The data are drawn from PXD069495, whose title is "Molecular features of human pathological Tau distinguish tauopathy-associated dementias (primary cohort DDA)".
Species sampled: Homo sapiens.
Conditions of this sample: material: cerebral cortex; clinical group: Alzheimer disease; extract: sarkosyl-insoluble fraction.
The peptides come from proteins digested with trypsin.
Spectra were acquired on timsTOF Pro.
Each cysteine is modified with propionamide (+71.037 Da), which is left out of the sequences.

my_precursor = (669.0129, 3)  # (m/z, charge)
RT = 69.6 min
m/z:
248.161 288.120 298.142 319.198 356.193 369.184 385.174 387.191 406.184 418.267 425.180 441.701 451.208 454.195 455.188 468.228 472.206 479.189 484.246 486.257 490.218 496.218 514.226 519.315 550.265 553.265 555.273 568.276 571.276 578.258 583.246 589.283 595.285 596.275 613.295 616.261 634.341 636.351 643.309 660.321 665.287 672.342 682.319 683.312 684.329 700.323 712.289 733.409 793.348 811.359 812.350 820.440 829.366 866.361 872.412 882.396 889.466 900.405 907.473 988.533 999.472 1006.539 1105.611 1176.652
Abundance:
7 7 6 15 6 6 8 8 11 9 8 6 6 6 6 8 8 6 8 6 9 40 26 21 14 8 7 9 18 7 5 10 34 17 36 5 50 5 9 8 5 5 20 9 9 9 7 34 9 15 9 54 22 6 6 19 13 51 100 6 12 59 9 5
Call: EQANAVSEAVVSSVN(deam)TVATK - 99%
Calculated mass: 2004.0011 Da
Precursor error: +7.8 ppm
Cleavages seen: 14 of 19
Source protein: Gamma-synuclein (SNCG, O76070)
Residues: 61-80
Protein's organism: Homo sapiens
Stretches of unproven order: E1-A5, T19-K20
Fragment ions:
m/z 248.161: y2
m/z 319.198: y3
m/z 418.267: y4
m/z 519.315: y5
m/z 634.341: y6
m/z 733.409: y7
m/z 820.440: y8
m/z 907.473: y9
m/z 1006.539: y10
m/z 1105.611: y11
m/z 1176.652: y12
m/z 514.226: b5
m/z 613.295: b6
m/z 700.323: b7
m/z 829.366: b8
m/z 900.405: b9
m/z 999.472: b10
m/z 889.466: y9-H2O
m/z 988.533: y10-H2O
m/z 425.180: b4-H2O
m/z 496.218: b5-H2O
m/z 595.285: b6-H2O
m/z 596.275: b6-NH3
m/z 682.319: b7-H2O
m/z 811.359: b8-H2O
m/z 812.350: b8-NH3
m/z 882.396: b9-H2O
m/z 872.412: a9
m/z 288.120: internal-SEA
m/z 356.193: internal-ANAV